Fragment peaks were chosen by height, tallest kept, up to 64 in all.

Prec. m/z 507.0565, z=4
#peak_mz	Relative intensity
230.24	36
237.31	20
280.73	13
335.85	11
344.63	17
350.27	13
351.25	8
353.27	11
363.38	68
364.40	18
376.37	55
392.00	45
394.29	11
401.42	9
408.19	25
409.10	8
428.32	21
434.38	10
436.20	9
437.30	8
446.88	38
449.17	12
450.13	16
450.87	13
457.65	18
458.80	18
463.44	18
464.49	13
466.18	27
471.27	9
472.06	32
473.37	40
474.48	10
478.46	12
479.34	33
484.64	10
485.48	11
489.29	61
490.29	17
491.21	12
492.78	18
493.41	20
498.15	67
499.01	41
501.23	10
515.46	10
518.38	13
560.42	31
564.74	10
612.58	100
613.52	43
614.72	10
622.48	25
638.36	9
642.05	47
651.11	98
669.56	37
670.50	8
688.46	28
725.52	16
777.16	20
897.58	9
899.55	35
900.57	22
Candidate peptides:
  [TMT6plex]-VLGILGDVNNIQSPK[TMT6plex] (prob. 99%)
Chemical formula: C85[13C]8H159N21[15N]2O26; Calculated mass: 2024.2036 Da; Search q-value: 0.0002; Precursor neutral mass: 2024.197 Da
Fragment ions: 612.58 [b(4) or b(10)++]; 651.11 [y(10)++]; 376.37 [y(1)]; 473.37 [y(2)]; 669.56 [b(11)++]; 560.42 [y(3)]; 688.46 [y(4)]; 622.48 [y(9)++]; 777.16 [b(13)++]; 237.31 [y(2)++]; 725.52 [b(5)]; 280.73 [y(3)++]; 474.48 [y(2) 13C]; 515.46 [y(7)++]; 401.42 [y(5)++]; 897.58 [b(7) or y(6)-H2O]

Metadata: This sample is of Homo sapiens origin. The digesting enzyme was trypsin. Which instrument and fragmentation? Orbitrap Fusion Lumos and CID. Fragment tolerance: 0.5 m/z.